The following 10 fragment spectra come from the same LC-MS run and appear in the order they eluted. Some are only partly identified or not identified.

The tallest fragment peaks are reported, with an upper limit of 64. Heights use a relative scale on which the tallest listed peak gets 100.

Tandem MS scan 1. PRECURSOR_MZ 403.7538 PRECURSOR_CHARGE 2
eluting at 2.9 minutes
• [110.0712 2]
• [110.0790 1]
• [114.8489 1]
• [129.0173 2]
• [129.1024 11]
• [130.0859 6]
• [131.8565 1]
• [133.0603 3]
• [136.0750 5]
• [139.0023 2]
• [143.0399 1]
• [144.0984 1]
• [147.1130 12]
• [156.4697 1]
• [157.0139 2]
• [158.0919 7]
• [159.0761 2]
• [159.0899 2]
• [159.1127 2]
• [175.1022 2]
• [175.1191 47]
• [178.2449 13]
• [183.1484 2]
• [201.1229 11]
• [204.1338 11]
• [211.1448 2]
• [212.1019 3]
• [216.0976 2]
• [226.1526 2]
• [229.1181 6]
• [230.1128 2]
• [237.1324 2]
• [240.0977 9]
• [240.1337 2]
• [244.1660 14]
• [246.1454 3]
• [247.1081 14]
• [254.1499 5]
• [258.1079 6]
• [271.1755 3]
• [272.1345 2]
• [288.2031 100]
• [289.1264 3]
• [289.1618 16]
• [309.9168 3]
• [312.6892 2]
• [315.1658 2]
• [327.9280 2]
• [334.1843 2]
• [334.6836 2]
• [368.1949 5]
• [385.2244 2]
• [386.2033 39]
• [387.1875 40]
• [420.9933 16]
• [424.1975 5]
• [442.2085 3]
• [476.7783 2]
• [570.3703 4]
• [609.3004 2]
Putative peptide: unidentified

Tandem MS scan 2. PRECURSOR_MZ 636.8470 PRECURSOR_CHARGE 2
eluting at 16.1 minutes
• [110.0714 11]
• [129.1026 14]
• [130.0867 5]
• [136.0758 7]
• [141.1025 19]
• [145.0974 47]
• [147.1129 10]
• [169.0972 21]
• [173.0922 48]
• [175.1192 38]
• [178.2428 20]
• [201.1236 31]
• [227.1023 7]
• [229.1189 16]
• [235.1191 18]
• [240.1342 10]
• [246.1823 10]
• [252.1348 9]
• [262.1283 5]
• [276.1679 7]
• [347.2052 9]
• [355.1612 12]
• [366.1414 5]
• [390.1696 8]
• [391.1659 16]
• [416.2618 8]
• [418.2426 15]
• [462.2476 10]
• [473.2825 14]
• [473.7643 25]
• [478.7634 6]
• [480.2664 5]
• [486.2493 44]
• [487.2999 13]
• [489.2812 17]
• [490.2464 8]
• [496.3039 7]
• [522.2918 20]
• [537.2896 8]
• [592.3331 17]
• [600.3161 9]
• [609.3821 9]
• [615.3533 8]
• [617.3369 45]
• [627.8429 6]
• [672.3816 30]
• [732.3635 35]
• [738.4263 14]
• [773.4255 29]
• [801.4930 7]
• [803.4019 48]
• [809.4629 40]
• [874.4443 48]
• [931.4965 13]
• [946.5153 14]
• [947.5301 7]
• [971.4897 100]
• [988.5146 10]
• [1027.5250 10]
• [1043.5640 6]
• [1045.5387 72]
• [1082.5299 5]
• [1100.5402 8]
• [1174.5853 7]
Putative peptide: AGTPHAEIHALR, fairly confident
Assignments: imm H 110.0714, y1 175.1192, y8^2 473.7643, y4 496.3039, y9^2 522.2918, y5 609.3821, p-H2O^2 627.8429, y6 738.4263, y7 809.4629, y8 946.5153, y9 1043.5640
Likely co-fragmented peptide: TAEPAADQAAATR, 2+, precursor 636.81. Ions: b2 173.0922, y2 276.1679, y3 347.2052, y4 418.2426, y5 489.2812, y6 617.3369, y7 732.3635, y8 803.4019, y10 971.4897, y11 1100.5402

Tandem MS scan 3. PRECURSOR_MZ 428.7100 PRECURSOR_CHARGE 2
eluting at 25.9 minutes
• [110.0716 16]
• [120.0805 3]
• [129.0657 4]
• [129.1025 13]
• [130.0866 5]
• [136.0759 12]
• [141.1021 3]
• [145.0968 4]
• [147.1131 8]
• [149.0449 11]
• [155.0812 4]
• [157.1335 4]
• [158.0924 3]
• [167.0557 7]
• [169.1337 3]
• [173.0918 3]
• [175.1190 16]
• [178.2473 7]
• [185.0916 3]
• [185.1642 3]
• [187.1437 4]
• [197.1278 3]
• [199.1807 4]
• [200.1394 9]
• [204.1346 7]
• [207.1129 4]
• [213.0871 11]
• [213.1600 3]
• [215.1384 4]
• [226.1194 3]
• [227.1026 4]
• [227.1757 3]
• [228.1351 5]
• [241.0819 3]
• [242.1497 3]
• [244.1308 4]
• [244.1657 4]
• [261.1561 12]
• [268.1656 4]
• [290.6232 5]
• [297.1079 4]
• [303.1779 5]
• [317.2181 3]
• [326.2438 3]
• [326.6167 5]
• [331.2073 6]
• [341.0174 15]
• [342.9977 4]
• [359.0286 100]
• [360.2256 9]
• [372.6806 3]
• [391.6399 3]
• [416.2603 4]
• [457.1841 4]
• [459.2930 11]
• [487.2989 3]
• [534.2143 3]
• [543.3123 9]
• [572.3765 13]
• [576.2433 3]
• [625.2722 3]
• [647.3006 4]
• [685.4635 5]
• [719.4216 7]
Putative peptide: [-17.0265]-QEEAIQR, leaning
Assignments: y1-NH3 158.0924, y1 175.1190, a2 213.0871, b2 241.0819, y2 303.1779, y3 416.2603, y4 487.2989
Likely co-fragmented peptide: ATIIVVNK, 2+, precursor 429.28. Ions: y1 147.1131, b2 173.0918, y2 261.1561, y3 360.2256, y4 459.2930, y5 572.3765, y6 685.4635

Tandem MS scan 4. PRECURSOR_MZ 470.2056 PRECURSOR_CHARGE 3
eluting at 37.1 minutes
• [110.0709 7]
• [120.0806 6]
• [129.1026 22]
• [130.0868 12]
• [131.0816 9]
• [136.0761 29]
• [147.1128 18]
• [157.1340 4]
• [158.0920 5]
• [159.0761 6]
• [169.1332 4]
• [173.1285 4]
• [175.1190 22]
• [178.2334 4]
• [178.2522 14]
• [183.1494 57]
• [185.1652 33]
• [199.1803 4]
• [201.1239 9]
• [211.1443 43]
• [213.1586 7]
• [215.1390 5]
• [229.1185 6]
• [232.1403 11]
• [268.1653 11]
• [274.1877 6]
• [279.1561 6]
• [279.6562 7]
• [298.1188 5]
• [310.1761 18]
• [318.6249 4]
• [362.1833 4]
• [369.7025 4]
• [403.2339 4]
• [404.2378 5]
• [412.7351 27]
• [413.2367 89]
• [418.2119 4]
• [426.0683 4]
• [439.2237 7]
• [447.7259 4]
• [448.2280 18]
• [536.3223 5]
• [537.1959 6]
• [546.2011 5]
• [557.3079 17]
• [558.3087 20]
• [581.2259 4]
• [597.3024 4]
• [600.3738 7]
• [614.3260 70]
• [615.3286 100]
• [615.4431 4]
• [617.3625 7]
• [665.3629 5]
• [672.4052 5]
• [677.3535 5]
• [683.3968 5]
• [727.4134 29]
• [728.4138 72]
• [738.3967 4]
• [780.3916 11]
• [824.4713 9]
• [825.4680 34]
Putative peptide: unknown

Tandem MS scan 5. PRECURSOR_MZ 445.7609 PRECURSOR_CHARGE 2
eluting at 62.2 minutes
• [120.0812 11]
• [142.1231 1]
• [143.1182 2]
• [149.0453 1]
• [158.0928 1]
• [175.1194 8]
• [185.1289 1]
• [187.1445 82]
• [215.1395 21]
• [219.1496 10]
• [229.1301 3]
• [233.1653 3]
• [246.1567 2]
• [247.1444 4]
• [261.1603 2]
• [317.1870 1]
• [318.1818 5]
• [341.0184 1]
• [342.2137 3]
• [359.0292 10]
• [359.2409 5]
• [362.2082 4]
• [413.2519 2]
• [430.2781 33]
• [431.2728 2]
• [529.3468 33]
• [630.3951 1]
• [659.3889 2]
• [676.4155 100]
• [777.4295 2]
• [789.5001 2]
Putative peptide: YPIGTLAR, leaning
Assignments: y1-NH3 158.0928, y1 175.1194, y2-NH3 229.1301, y2 246.1567, y3-NH3 342.2137, y3 359.2409, y6 630.3951
Likely co-fragmented peptide: TLFVALAR, 2+, precursor 445.78. Ions: b2 215.1395, b3 362.2082, y4 430.2781, y5 529.3468, y6 676.4155, y7 789.5001

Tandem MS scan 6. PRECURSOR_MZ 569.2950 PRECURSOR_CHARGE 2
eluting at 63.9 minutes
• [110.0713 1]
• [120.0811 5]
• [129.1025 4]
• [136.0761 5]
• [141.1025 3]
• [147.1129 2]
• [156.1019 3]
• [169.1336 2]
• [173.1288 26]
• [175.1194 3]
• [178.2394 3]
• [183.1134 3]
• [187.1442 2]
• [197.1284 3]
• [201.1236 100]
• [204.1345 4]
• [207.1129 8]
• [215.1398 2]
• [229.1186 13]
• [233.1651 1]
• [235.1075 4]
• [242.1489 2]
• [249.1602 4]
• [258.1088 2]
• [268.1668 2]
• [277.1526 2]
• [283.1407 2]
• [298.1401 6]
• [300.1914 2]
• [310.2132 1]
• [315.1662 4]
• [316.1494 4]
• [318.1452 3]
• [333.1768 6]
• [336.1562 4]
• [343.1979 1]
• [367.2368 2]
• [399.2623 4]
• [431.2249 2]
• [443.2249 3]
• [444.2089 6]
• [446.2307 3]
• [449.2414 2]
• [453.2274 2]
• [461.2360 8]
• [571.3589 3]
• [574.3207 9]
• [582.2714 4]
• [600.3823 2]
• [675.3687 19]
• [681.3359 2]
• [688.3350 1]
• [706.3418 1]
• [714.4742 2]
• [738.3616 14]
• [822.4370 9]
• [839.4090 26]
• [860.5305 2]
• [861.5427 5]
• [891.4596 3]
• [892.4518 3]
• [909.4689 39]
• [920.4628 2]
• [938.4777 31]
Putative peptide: none found
A peptide near this m/z would explain some peaks: TVVTGVEMFR, 2+, precursor 569.80. Ions: y1 175.1194, b2 201.1236, b3 300.1914, y3 453.2274, y4 582.2714, y5 681.3359, y6 738.3616, y7 839.4090, y8 938.4777

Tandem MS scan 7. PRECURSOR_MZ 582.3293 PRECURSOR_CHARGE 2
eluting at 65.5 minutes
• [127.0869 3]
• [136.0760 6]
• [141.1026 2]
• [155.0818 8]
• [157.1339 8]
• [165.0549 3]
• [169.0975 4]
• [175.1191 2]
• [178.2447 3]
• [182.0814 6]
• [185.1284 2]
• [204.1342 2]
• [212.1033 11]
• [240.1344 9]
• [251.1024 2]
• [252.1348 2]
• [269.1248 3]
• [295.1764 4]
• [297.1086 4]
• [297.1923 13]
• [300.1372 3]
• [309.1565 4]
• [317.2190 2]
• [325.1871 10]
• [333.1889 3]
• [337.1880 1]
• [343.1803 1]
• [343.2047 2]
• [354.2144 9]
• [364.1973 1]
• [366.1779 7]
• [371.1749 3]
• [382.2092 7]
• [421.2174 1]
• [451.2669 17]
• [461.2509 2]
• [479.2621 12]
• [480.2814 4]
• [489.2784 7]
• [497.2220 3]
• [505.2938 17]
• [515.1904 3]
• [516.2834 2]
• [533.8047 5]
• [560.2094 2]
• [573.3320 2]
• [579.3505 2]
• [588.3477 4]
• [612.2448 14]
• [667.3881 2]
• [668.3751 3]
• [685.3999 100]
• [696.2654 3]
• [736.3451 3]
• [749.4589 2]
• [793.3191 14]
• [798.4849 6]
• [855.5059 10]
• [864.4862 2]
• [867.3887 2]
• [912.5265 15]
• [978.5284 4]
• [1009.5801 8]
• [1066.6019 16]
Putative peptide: AINDGLVYLGK selected as M+1, fairly confident
Assignments: imm Y 136.0760, a2 157.1339, b2 185.1284, y2 204.1342, y3 317.2190, y4 480.2814, y5 579.3505, y7 749.4589, y8 864.4862, y9 978.5284
Likely co-fragmented peptide: APAMPPGGGMDY, 2+, precursor 582.25. Ions: b2 169.0975, y1 182.0814, b3 240.1344, y2 297.1086, b4 371.1749, y7 696.2654, b9 736.3451, y8 793.3191, b10 867.3887

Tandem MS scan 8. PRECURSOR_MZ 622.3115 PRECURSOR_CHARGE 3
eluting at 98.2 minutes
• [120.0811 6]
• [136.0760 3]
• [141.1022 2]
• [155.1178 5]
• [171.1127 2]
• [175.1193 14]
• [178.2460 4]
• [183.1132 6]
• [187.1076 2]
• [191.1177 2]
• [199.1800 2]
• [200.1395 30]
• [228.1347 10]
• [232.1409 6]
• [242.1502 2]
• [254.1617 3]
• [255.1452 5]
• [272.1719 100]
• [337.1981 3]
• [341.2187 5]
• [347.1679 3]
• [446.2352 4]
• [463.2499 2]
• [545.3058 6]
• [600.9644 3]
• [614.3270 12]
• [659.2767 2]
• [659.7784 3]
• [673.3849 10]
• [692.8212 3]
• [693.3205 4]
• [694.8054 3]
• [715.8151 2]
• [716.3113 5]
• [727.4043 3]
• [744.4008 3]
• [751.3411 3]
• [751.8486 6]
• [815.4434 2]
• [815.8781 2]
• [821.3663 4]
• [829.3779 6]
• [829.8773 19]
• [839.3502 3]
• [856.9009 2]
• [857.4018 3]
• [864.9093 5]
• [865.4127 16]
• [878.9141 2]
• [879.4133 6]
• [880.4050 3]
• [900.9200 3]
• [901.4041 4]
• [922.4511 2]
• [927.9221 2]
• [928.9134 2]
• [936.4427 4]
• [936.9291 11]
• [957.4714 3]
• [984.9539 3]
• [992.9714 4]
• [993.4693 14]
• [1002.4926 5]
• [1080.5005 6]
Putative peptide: no reliable match

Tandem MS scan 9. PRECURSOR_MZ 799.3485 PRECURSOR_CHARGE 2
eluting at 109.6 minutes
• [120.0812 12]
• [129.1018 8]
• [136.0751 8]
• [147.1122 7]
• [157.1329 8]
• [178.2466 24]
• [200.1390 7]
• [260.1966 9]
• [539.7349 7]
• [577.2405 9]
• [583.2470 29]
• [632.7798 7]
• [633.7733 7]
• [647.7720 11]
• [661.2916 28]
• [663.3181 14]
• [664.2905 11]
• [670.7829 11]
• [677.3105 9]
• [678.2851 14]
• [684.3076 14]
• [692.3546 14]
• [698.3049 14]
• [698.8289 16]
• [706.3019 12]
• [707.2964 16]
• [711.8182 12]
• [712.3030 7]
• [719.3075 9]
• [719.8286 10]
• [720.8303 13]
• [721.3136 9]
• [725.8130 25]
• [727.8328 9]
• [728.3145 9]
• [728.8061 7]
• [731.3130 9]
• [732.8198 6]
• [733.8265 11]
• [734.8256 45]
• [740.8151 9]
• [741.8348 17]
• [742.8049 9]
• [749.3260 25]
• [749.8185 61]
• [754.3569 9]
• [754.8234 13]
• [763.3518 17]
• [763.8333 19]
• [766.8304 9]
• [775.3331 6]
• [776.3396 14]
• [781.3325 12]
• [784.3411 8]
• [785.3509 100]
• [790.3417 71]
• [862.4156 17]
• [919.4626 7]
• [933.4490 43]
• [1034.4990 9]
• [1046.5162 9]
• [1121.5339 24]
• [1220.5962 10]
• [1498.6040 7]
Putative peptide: none found
A peptide near this m/z would explain some peaks: FYHETAIAIQVSDNLSSEELK, 3+, precursor 798.73. Ions: y1 147.1122, y2 260.1966, b4 577.2405, b5 678.2851, b6 749.3260, b8 933.4490, y9 1034.4990, y10 1121.5339, y11 1220.5962

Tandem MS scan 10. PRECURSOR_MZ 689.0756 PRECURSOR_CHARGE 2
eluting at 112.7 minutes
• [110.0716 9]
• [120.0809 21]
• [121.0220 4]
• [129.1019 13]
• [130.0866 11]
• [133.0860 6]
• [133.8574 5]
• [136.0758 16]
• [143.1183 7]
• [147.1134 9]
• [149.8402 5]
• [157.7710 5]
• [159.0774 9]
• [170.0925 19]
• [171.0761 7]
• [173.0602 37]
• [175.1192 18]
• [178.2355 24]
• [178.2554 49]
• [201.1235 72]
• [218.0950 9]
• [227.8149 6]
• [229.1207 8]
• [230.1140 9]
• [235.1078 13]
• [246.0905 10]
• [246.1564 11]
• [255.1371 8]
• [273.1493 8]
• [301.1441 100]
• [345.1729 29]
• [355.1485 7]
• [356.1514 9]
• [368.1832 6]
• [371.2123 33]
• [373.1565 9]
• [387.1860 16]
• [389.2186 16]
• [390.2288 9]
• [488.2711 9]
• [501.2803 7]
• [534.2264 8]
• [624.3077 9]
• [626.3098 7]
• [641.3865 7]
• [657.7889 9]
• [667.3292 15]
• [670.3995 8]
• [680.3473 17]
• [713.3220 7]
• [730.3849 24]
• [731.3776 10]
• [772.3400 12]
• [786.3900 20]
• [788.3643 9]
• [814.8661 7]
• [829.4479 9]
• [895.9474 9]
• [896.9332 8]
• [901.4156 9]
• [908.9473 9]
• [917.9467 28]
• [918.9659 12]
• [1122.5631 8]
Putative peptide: unidentified

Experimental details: Species: Moorella thermoacetica ATCC 39073. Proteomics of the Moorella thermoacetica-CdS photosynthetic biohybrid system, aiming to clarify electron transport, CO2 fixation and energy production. Proteins extracted with 1% SDS and 8 M urea, sonicated, trypsin digested, C18 spin column cleanup; EASY-nano-LC 1200 coupled to Orbitrap Fusion Lumos, DDA, label-free. The protein sample was treated with trypsin for digestion. Note that the data were acquired on Orbitrap Fusion Lumos with HCD fragmentation.